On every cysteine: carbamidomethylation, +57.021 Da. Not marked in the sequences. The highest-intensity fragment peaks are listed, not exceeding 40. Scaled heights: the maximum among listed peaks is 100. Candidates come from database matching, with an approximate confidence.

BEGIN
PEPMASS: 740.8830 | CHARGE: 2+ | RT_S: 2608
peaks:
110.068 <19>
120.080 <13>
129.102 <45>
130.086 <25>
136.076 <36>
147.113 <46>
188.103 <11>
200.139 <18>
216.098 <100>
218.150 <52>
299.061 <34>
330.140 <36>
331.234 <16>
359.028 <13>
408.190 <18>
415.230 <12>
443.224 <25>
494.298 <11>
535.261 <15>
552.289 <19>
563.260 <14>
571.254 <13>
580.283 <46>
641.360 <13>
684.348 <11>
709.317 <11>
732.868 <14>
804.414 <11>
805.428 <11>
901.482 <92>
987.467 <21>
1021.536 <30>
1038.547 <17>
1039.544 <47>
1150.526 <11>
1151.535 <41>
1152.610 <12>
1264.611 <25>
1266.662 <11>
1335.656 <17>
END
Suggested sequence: NTNIHPYFYLAK [0.99]
Mods: none | Formula: C71H101N17O18 | Calculated monoisotopic mass: 1479.7510 Da | Bonds covered: 9 of 11 | From protein: Oxidoreductase (SMACR_08481, A0A8S8ZJW1) | Precursor neutral mass: 1479.751 Da
Peak labels: 120.080 = Imm-F, 129.102 = y1-H2O, 130.086 = y1-NH3, 136.076 = Imm-Y, 147.113 = y1, 188.103 = a2, 200.139 = y2-H2O, 216.098 = b2, 218.150 = y2, 330.140 = b3, 331.234 = y3, 408.190 = int PYF, 415.230 = a4, 443.224 = b4, 494.298 = y4, 552.289 = a5, 563.260 = b5-NH3, 571.254 = int PYFY, 580.283 = b5, 641.360 = y5, 901.482 = y7, 987.467 = b8, 1038.547 = y8, 1150.526 = b9

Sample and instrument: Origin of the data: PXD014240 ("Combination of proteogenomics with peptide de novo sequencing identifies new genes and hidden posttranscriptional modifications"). The sample originates from Sordaria macrospora. The digestion used trypsin.